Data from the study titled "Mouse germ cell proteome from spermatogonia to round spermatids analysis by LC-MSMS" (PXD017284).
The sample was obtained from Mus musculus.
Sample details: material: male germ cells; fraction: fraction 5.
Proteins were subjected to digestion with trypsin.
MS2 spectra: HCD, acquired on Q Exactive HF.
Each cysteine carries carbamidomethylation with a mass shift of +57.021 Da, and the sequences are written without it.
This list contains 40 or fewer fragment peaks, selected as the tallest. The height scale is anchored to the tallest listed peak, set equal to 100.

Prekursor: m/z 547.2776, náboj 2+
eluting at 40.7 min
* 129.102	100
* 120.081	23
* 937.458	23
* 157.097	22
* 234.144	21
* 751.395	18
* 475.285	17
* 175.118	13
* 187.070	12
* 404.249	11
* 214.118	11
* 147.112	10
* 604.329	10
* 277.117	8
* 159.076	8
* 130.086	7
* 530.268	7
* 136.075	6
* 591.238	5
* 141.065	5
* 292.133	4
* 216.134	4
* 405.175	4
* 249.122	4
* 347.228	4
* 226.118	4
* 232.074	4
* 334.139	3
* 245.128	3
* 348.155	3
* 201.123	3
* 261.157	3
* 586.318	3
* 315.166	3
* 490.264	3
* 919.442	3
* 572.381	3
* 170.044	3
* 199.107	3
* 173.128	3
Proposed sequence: GVGEFEAGISK
Confidence in the match: 0.99
Competing matches: none in contention
PTMs: none
Theoretical neutral mass: 1092.5451 Da
Intensity explained: 83%
Bonds covered: 9 of 10
Measured neutral mass: 1092.541 Da
Specificity: one end was not made by the enzyme
Order not shown by the fragments: G1-V2
Fragment assignments: [(120.081, "Imm-F"), (129.102, "a2"), (130.086, "y1-17"), (147.112, "y1"), (157.097, "b2"), (159.076, "int. GE-28"), (173.128, "int. IS-28"), (187.070, "int. GE"), (201.123, "int. IS"), (214.118, "b3"), (216.134, "y2-18"), (234.144, "y2"), (249.122, "int. EF-28"), (277.117, "int. EF"), (334.139, "int. GEF"), (347.228, "y3"), (348.155, "int. FEA"), (404.249, "y4"), (405.175, "int. FEAG"), (475.285, "y5"), (586.318, "y6-18"), (604.329, "y6"), (751.395, "y7"), (919.442, "y9-18"), (937.458, "y9")]